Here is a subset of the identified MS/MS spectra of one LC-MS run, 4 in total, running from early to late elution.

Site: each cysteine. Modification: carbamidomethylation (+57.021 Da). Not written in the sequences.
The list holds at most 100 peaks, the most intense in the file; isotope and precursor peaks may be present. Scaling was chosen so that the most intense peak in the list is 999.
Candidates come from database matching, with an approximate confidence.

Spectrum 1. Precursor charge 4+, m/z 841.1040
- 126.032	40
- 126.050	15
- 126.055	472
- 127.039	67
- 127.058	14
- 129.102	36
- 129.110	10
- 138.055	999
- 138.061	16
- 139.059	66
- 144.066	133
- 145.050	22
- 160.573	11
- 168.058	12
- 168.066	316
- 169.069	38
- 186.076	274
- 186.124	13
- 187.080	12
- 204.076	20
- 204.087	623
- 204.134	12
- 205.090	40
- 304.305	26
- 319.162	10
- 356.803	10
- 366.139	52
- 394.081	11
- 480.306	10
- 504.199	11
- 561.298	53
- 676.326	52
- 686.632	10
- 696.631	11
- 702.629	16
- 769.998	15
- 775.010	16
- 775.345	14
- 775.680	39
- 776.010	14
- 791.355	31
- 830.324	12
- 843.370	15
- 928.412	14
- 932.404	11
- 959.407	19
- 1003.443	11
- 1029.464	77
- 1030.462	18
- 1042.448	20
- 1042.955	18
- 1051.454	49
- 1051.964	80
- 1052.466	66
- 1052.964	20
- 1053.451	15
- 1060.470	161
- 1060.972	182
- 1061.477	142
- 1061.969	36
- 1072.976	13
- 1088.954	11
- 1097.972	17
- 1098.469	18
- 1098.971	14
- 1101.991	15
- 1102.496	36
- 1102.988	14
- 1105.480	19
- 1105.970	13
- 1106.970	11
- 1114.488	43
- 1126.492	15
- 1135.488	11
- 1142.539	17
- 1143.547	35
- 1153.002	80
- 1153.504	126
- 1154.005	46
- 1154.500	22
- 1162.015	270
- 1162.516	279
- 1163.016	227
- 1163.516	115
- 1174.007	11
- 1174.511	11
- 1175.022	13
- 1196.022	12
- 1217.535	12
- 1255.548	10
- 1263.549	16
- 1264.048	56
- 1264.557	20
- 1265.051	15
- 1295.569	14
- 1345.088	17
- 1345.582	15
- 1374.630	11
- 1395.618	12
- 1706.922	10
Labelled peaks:
y2 +GK	204.134
y3 +D	319.162
y5 +NK	561.298
y6 +D	676.326
y7 +D	791.355
y8 +H	928.412
y9 +T	1029.464
y10 +I	1142.539
y12 +TM	1374.630
y1-H2O	129.102
y2-H2O	186.124
HexNAc fragment oxonium	138.055
HexNAc fragment oxonium	144.066
HexNAc-2H2O oxonium	168.066
HexNAc-H2O oxonium	186.076
HexNAc oxonium	204.087
HexHexNAc oxonium	366.139
Y1 3+	775.010
Y0 2+	1060.470
Y1 2+	1162.015
Y2 2+	1263.549
HexNAc fragment oxonium isotope	139.059
HexNAc-2H2O oxonium isotope	169.069
HexNAc-H2O oxonium isotope	187.080
HexNAc oxonium isotope	205.090
Y1 3+ isotope	775.345
y9 isotope	1030.462
Y0 2+ isotope	1060.972
Y0 2+ 2nd isotope	1061.477
Y0 2+ 3rd isotope	1061.969
Y1 2+ isotope	1162.516
Y1 2+ 2nd isotope	1163.016
Y1 2+ 3rd isotope	1163.516
Likeliest peptide: KEEMNNTMITHDDNKDGK with an N-glycan of about 1241 Da, composition not settled
Est. probability: 90%
Other contenders: none close

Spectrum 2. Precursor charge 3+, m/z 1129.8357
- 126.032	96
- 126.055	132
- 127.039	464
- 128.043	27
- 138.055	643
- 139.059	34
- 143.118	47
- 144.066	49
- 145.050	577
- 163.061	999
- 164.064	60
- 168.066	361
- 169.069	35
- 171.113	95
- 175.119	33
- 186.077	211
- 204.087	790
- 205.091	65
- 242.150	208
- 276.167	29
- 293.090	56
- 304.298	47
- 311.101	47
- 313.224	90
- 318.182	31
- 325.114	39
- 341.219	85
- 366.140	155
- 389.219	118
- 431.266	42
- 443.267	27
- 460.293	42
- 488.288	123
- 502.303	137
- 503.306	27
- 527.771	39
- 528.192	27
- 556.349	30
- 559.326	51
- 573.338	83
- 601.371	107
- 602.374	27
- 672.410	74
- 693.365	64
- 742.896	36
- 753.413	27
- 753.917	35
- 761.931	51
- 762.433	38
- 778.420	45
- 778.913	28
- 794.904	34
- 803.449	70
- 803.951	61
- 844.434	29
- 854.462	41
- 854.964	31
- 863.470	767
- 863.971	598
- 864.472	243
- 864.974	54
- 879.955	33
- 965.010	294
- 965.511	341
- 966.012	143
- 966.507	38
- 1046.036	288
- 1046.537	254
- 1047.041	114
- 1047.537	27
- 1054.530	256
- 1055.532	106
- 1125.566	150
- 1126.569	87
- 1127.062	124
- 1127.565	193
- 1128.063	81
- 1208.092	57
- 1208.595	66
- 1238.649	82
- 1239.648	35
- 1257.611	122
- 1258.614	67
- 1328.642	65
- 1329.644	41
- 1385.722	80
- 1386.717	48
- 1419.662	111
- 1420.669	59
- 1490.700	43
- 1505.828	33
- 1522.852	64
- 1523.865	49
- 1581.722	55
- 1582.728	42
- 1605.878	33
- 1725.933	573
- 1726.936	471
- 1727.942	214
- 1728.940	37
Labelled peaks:
y1 +R	175.119
y2 +T	276.167
b2 +VA	171.113
b3 +A	242.150
b4 +V	341.219
b5 +F	488.288
b6 +I	601.371
b7 +A	672.410
a2	143.118
a4	313.224
a5	460.293
HexNAc fragment oxonium	138.055
HexNAc fragment oxonium	144.066
HexNAc-2H2O oxonium	168.066
HexNAc-H2O oxonium	186.077
HexNAc oxonium	204.087
HexHexNAc oxonium	366.140
Hex2HexNAc oxonium	528.192
Y0 2+	761.931
Y1 2+	863.470
Y2 2+	965.010
Y3 2+	1046.036
Y5 2+	1208.092
Y0	1522.852
Y1	1725.933
internal AVF	318.182
internal AAVF	389.219
internal AVFI	431.266
HexNAc fragment oxonium isotope	139.059
HexNAc-2H2O oxonium isotope	169.069
HexNAc oxonium isotope	205.091
b6 isotope	602.374
Y0 2+ isotope	762.433
Y1 2+ isotope	863.971
Y1 2+ 2nd isotope	864.472
Y1 2+ 3rd isotope	864.974
Y2 2+ isotope	965.511
Y2 2+ 2nd isotope	966.012
Y2 2+ 3rd isotope	966.507
Y3 2+ isotope	1046.537
Y3 2+ 2nd isotope	1047.041
Y3 2+ 3rd isotope	1047.537
Y5 2+ isotope	1208.595
Y0 isotope	1523.865
Y1 isotope	1726.936
Y1 2nd isotope	1727.942
Y1 3rd isotope	1728.940
Likeliest peptide: VAAVFIAPQHN(HexNAc2Hex9)VTR
Est. probability: 90%
Other contenders: none close
Modifications: an N-glycan of composition HexNAc2Hex9 on N11
Share of listed intensity explained: 61%
Bond coverage: 8 of 13
Protein: TLC domain-containing protein (A0A913WYS6)
Residues: 46-59
Taxon: Exaiptasia diaphana

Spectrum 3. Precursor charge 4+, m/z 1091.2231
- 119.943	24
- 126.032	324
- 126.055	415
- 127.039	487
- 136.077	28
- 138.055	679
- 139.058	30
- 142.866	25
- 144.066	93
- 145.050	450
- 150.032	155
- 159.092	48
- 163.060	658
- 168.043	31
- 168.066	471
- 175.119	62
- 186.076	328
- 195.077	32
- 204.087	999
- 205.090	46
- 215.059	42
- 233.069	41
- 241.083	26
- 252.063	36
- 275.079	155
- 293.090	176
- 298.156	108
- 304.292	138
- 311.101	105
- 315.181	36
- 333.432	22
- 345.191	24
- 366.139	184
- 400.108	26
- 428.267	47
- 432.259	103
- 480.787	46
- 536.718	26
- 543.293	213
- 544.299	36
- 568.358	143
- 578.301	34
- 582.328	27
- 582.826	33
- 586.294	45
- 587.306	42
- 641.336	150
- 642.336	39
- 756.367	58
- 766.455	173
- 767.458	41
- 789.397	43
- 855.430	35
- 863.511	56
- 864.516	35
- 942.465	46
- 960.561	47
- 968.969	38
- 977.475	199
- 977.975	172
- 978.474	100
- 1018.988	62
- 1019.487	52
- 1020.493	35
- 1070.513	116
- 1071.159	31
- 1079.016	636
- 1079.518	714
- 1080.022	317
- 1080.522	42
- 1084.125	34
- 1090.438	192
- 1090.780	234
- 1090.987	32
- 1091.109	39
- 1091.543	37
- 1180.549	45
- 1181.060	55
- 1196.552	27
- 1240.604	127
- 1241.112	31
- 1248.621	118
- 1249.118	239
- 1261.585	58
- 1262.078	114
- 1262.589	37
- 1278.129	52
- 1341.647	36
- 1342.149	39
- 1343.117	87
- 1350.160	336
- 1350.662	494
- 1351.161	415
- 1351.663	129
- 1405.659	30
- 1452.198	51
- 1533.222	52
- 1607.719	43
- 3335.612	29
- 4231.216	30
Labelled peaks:
y1 +R	175.119
y5	641.336
y6 +D	756.367
y7 +V	855.430
y8 +S	942.465
y9 +Q	1070.513
y17 2+	977.475
b2 +WK	315.181
b3 +I	428.267
b4 +D	543.293
y17-NH3 2+	968.969
b2-NH3	298.156
HexNAc fragment oxonium	138.055
HexNAc fragment oxonium	144.066
HexNAc-2H2O oxonium	168.066
HexNAc-H2O oxonium	186.076
HexNAc oxonium	204.087
HexHexNAc oxonium	366.139
Y0 2+	1248.621
Y1 2+	1350.160
immonium Y	136.077
immonium W	159.092
HexNAc fragment oxonium isotope	139.058
HexNAc oxonium isotope	205.090
b4 isotope	544.299
y5 isotope	642.336
y17 2+ isotope	977.975
y17 2+ 2nd isotope	978.474
Y0 2+ isotope	1249.118
Y1 2+ isotope	1350.662
Y1 2+ 2nd isotope	1351.161
Y1 2+ 3rd isotope	1351.663
Likeliest peptide: WKIDPPQNIYGN(HexNAc2Hex9)QSVDESHIR with an M+1 precursor
Est. probability: 90%
Other contenders: none close
Modifications: an N-glycan of composition HexNAc2Hex9 on N12
Share of listed intensity explained: 44%
Bond coverage: 9 of 20
Protein: Ferritin (A0A913XQE5)
Residues: 34-54
Taxon: Exaiptasia diaphana

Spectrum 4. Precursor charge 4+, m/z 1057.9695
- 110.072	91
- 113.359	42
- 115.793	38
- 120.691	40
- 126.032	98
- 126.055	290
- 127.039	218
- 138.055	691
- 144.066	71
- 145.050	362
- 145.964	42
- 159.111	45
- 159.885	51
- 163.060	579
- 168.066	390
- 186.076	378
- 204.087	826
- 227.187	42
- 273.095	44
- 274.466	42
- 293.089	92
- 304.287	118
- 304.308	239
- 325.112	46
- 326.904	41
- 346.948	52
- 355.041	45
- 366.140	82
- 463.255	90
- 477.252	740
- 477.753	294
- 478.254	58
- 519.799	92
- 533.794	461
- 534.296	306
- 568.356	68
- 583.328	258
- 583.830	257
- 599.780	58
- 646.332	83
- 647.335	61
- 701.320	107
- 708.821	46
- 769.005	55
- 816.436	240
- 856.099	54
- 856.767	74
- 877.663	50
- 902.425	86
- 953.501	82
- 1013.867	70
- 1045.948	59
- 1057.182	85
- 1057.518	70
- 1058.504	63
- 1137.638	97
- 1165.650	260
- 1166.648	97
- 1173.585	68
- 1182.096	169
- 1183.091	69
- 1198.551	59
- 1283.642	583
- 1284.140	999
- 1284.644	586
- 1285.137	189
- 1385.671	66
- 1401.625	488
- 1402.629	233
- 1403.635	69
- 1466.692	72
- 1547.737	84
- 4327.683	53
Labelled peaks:
y11	1198.551
y11 2+	599.780
b5	646.332
b7 +AV	816.436
b8 +H	953.501
b8 2+	477.252
b9 2+ +I	533.794
b10 +V	1165.650
b10 2+	583.328
HexNAc fragment oxonium	138.055
HexNAc fragment oxonium	144.066
HexNAc-2H2O oxonium	168.066
HexNAc-H2O oxonium	186.076
HexNAc oxonium	204.087
HexHexNAc oxonium	366.140
Y1 3+	856.099
Y0 2+	1182.096
Y1 2+	1283.642
immonium H	110.072
b8 2+ isotope	477.753
b8 2+ 2nd isotope	478.254
b9 2+ isotope	534.296
b10 2+ isotope	583.830
b5 isotope	647.335
b10 isotope	1166.648
Y1 2+ isotope	1284.140
Y1 2+ 2nd isotope	1284.644
Y1 2+ 3rd isotope	1285.137
Likeliest peptide: LNRFDAVHIVPGSEN(HexNAc2Hex9)GTFYAR with an M+1 precursor
Est. probability: 90%
Other contenders: none close
Modifications: an N-glycan of composition HexNAc2Hex9 on N15
Share of listed intensity explained: 63%
Bond coverage: 5 of 20
Protein: BIG2 domain-containing protein (A0A913XJZ4)
Residues: 2815-2835
Taxon: Exaiptasia diaphana

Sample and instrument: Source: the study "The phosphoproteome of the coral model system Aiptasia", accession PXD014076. The sample derives from Exaiptasia diaphana. Phosphoproteomics of the sea anemone Aiptasia comparing aposymbiotic (symbiont-free) and symbiotic anemones. Sample details: material: whole anemones; extract: TiO2 phosphopeptide enrichment after high pH fractionation. Peptides were produced with trypsin as the protease. For these spectra the fragmentation method was HCD.